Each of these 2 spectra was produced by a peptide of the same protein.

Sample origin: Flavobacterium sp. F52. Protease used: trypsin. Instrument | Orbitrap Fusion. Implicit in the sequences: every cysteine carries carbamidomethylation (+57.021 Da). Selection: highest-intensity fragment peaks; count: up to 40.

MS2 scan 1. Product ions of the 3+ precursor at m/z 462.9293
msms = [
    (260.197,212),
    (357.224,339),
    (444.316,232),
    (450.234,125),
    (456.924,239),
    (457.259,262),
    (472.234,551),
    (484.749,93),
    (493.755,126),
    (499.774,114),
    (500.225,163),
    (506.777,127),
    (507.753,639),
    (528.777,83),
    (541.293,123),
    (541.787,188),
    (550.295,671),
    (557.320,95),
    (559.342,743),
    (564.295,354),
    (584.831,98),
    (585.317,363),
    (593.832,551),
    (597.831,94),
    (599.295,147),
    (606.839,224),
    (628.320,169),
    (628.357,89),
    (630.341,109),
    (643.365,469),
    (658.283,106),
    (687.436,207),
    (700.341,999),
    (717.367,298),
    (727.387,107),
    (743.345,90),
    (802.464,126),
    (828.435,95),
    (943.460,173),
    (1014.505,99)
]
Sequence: TVRPMDKDAILK
Conf.: secure
Identified fragments: y2 (260.197), y4 (444.316), y5 (559.342), y6 (687.436), y7 (802.464), y10++ (593.832), y11++ (643.365), b3 (357.224), b5 (585.317), b6 (700.341), b7 (828.435), b8 (943.460), b8++ (472.234), b9 (1014.505), b9++ (507.753), b10++ (564.295), y9-H2O++ (506.777), y10-H2O++ (584.831), a5 (557.320), precursor-H2O+++ (456.924), RPMD internal (500.225), PMDKDA internal (658.283), precursor-H2O+++ M+1 (457.259)

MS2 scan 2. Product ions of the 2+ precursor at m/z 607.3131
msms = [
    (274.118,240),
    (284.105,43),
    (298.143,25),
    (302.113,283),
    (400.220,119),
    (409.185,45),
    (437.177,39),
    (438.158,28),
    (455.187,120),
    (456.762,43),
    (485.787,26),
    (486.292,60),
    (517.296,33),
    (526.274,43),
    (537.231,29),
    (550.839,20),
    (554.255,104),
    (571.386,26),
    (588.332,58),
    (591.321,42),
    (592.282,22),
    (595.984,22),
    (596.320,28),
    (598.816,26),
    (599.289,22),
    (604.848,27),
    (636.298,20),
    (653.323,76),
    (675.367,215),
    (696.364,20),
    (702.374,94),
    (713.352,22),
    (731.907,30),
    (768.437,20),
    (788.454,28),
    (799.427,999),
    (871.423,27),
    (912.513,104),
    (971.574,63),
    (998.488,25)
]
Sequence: DWLPNAGDVVK
Conf.: secure
Identified fragments: y5 (517.296), y6 (588.332), y7 (702.374), y8 (799.427), y8++ (400.220), y9 (912.513), y9++ (456.762), b2 (302.113), b2-H2O (284.105), a2 (274.118), PNAGD internal (455.187), PNAGDV internal (554.255)

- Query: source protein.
  Pyruvate dehydrogenase E1 component beta subunit (pdhB, A0A1G5AXS6, Flavobacterium anhuiense).

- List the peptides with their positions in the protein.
  TVRPMDKDAILK (237-248), DWLPNAGDVVK (307-317).

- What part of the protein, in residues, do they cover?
  The protein has 325 residues and they cover 23 of them (7%).